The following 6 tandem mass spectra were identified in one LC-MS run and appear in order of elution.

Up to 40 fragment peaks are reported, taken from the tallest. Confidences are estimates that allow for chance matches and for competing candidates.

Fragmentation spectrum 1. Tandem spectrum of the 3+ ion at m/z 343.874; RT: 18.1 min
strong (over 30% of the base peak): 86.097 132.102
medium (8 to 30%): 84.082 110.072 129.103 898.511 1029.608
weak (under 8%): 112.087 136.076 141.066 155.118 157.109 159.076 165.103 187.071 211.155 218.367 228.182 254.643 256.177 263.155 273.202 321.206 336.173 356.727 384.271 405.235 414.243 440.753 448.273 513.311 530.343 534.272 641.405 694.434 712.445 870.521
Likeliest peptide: RVKEKADAL
Estimated confidence: 0.99
Mods: none
Share of listed intensity explained: 81%
Precursor neutral mass: 1028.600 Da
Labelled peaks:
* 84.082 = imm(K-NH3)
* 86.097 = imm(L/I)
* 112.087 = imm(R-NH3)
* 132.102 = y1
* 159.076 = int AD-CO
* 187.071 = int AD
* 228.182 = a2
* 256.177 = b2
* 321.206 = b5^2
* 356.727 = b6^2
* 384.271 = b3
* 405.235 = b7-H2O^2
* 414.243 = b7^2
* 440.753 = b8-H2O^2
* 513.311 = b4
* 641.405 = b5
* 694.434 = b6-H2O
* 712.445 = b6
* 870.521 = a8
* 898.511 = b8
* 1029.608 = precursor

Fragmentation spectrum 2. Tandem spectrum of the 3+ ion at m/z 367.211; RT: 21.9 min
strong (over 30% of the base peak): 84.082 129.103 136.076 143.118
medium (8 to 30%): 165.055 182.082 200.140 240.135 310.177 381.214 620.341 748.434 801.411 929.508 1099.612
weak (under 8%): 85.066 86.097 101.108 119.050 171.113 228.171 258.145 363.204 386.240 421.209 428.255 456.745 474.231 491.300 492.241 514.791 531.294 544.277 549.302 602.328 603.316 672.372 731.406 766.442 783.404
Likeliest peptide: AVKEKYAKY
Estimated confidence: 0.99
Mods: none
Share of listed intensity explained: 67%
Precursor neutral mass: 1098.611 Da
Labelled peaks:
* 84.082 = imm(K-NH3)
* 101.108 = imm(K)
* 136.076 = imm(Y)
* 143.118 = a2
* 171.113 = b2
* 182.082 = y1
* 200.140 = int AK
* 228.171 = int VK
* 240.135 = int KE-H2O
* 258.145 = int KE
* 310.177 = y2
* 363.204 = y3-H2O
* 381.214 = y3
* 386.240 = int KEK
* 421.209 = int EKY
* 428.255 = b4
* 456.745 = y7-NH3^2
* 491.300 = int KYAK
* 514.791 = y8^2
* 544.277 = y4
* 549.302 = int KEKY
* 672.372 = y5
* 783.404 = y6-H2O
* 801.411 = y6
* 929.508 = y7
* 1099.612 = precursor

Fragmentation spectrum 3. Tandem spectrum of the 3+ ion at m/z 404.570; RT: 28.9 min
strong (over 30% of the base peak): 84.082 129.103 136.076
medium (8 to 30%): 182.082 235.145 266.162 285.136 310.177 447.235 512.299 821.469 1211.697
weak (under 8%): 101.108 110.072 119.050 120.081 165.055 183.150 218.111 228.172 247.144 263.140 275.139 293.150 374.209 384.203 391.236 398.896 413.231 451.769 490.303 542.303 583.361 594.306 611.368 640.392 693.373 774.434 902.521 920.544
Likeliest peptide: KYVKVFHKY
Estimated confidence: 0.99
Mods: none
Share of listed intensity explained: 69%
Precursor neutral mass: 1210.688 Da
Labelled peaks:
* 84.082 = imm(K-NH3)
* 101.108 = a1
* 110.072 = imm(H)
* 120.081 = imm(F)
* 136.076 = imm(Y)
* 182.082 = y1
* 275.139 = b2-NH3
* 293.150 = y2-NH3
* 310.177 = y2
* 374.209 = b3-NH3
* 384.203 = int VFH
* 391.236 = b3
* 398.896 = precursor-NH3^3
* 413.231 = int FHK
* 447.235 = y3
* 451.769 = b7^2
* 490.303 = int YVKV
* 512.299 = int KVFH
* 542.303 = y8^2
* 594.306 = y4
* 693.373 = y5
* 821.469 = y6
* 902.521 = b7
* 920.544 = y7
* 1211.697 = precursor

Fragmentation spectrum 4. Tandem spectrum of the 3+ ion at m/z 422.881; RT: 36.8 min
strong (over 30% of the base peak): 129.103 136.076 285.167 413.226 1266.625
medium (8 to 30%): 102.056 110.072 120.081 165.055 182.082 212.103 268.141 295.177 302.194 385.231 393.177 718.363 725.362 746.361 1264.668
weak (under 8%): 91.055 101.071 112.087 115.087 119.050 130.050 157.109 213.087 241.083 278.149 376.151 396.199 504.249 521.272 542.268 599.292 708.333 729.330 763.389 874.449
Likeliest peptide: RQQEGFKPNY
Estimated confidence: 0.99
Mods: none
Share of listed intensity explained: 70%
Precursor neutral mass: 1265.621 Da
Labelled peaks:
* 101.071 = imm(Q)
* 102.056 = imm(E)
* 112.087 = imm(R-NH3)
* 120.081 = imm(F)
* 136.076 = imm(Y)
* 182.082 = y1
* 212.103 = int PN
* 268.141 = b2-NH3
* 285.167 = b2
* 376.151 = y3-NH3
* 385.231 = a3
* 393.177 = y3
* 396.199 = b3-NH3
* 413.226 = b3
* 504.249 = y4-NH3
* 521.272 = y4
* 542.268 = b4
* 599.292 = b5
* 708.333 = y6-NH3
* 718.363 = a6
* 725.362 = y6
* 729.330 = b6-NH3
* 746.361 = b6
* 874.449 = b7
* 1266.625 = precursor

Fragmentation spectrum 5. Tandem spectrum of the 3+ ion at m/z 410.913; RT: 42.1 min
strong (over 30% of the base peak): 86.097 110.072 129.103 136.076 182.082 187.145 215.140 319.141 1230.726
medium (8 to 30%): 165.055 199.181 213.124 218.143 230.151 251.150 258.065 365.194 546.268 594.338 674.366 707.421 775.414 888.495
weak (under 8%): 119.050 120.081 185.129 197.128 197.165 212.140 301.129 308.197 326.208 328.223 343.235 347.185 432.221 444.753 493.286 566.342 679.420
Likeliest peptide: KTIITKNLHY
Estimated confidence: 0.99
Mods: none
Share of listed intensity explained: 71%
Precursor neutral mass: 1229.717 Da
Labelled peaks:
* 86.097 = imm(L/I)
* 110.072 = imm(H)
* 136.076 = imm(Y)
* 182.082 = y1
* 187.145 = int TI-CO
* 197.128 = int TI-H2O
* 212.140 = b2-H2O
* 213.124 = b2-NH3
* 215.140 = int TI
* 230.151 = b2
* 251.150 = int LH
* 301.129 = y2-H2O
* 319.141 = y2
* 326.208 = b3-NH3
* 328.223 = int TII
* 343.235 = b3
* 365.194 = int NLH
* 432.221 = y3
* 444.753 = y7^2
* 546.268 = y4
* 674.366 = y5
* 775.414 = y6
* 888.495 = y7
* 1230.726 = precursor

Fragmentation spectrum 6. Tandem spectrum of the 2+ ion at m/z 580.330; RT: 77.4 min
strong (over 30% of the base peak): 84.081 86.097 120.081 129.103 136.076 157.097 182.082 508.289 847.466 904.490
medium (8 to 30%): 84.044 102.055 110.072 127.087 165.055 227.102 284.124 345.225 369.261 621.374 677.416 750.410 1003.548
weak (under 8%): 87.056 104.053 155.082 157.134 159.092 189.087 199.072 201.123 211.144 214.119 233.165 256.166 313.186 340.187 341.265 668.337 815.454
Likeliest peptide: GVVGPELYGRL
Estimated confidence: 0.99
Mods: none
Share of listed intensity explained: 69%
Precursor neutral mass: 1158.645 Da
Labelled peaks:
* 84.044 = imm(E-H2O)
* 86.097 = imm(L/I)
* 102.055 = imm(E)
* 127.087 = int GP-CO
* 129.103 = a2
* 136.076 = imm(Y)
* 155.082 = int GP
* 157.097 = b2
* 227.102 = int PE
* 256.166 = b3
* 284.124 = int GPE
* 313.186 = b4
* 340.187 = int PEL
* 345.225 = y3
* 508.289 = y4
* 621.374 = y5
* 750.410 = y6
* 847.466 = y7
* 904.490 = y8

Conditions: The sample comes from Homo sapiens. Sample details: extract: MHC class I immunoprecipitated peptides. The analysis was done without digesting the sample with a protease. MS used: orbitrap.